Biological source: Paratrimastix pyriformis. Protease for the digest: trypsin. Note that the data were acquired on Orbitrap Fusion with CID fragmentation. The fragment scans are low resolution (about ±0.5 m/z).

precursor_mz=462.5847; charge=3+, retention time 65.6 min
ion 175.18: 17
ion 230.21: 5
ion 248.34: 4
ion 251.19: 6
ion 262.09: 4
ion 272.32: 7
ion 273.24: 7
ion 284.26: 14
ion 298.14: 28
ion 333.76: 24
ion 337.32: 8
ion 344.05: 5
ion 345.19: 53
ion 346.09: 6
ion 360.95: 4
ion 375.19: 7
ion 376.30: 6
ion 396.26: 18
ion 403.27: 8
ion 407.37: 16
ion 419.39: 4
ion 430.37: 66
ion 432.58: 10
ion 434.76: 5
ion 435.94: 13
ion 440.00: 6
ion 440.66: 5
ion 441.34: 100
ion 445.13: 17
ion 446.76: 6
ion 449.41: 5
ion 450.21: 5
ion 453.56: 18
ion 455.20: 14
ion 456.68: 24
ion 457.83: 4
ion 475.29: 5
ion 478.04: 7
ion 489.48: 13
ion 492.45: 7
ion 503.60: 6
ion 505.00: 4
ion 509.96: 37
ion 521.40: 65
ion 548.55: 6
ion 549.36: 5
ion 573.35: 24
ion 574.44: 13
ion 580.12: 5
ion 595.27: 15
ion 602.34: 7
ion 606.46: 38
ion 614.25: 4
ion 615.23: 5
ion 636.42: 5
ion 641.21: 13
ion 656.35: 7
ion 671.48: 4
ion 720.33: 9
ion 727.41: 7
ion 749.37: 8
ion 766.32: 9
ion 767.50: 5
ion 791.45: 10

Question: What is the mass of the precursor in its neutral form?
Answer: With 1.00728 as the proton mass, (m/z − 1.00728) × 3 = 1384.732 Da.

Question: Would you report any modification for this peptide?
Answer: Yes, namely a TMT 6/10/11-plex tag on the N-terminus and oxidation on M5.

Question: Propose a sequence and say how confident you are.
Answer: {"(+229.16)-DLHAM(+15.99)GLIDR": "99%"}

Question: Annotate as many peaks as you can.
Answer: 430.37: a2, 521.40: y9²⁺, 345.19: b1, 606.46: b9²⁺, 298.14: b3²⁺, 333.76: b4²⁺, 573.35: y5, 396.26: y7²⁺, 175.18: y1, 407.37: b5²⁺, 595.27: b3, 435.94: b6²⁺, 791.45: y7, 720.33: y6, 403.27: y3, 492.45: b7²⁺

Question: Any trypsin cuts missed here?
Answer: Count: 0.

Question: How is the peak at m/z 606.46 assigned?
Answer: Identity of m/z 606.46: b9²⁺ - the first 9 residues (DLHAMGLID), charge 2+.

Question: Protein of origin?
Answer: Threonine synthase (PAPYR_2661, A0ABQ8UNS8), residues 267 to 276.